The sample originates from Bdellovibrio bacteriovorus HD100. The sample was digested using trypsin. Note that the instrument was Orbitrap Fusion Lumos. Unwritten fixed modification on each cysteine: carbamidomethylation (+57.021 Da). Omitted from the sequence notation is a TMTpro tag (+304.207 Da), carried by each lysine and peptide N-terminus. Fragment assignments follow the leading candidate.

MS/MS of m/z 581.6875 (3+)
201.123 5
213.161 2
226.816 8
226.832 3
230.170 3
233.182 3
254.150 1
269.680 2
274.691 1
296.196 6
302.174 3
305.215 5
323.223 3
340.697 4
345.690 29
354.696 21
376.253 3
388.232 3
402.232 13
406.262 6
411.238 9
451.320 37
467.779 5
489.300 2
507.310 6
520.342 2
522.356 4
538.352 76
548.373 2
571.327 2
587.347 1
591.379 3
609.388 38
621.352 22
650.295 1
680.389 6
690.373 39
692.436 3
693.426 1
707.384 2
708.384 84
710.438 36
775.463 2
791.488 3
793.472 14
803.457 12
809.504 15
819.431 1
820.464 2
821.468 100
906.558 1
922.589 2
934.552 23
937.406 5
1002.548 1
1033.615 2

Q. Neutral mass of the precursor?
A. First m/z − 1.00728, then × 3: 1742.041 Da.

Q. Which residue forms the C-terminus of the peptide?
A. K = lysine.

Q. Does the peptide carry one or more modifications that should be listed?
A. None to report.

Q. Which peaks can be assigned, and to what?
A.
| m/z | ion |
|---|---|
| 451.320 | y_1 |
| 538.352 | y_2 |
| 269.680 | y_2++ |
| 609.388 | y_3 |
| 710.438 | y_4 |
| 809.504 | y_5 |
| 922.589 | y_6 |
| 406.262 | b_1 |
| 507.310 | b_2 |
| 621.352 | b_3 |
| 708.384 | b_4 |
| 821.468 | b_5 |
| 934.552 | b_6 |
| 1033.615 | b_7 |
| 520.342 | y_2-H2O |
| 591.379 | y_3-H2O |
| 296.196 | y_3-H2O++ |
| 791.488 | y_5-H2O |
| 489.300 | b_2-H2O |
| 690.373 | b_4-H2O |
| 803.457 | b_5-H2O |
| 680.389 | a_4 |
| 793.472 | a_5 |
| 906.558 | a_6 |
| 201.123 | internal-SL |
| 213.161 | internal-IV |
| 305.215 | intact tag |

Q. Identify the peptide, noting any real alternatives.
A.
#1 TTNSLIVTASK, probability 99%

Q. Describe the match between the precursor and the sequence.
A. Referenced to the computed m/z of 581.6884, the error is -1.6 ppm.

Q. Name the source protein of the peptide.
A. General secretion pathway protein D (gspD, Q6MMM9), residues 425 to 435.

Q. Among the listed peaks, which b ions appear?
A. b1, b2, b3, b4, b5, b6 and b7.

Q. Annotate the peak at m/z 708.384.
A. What appears at m/z 708.384 is b_4, namely the first 4 residues (TTNS), charge 1+.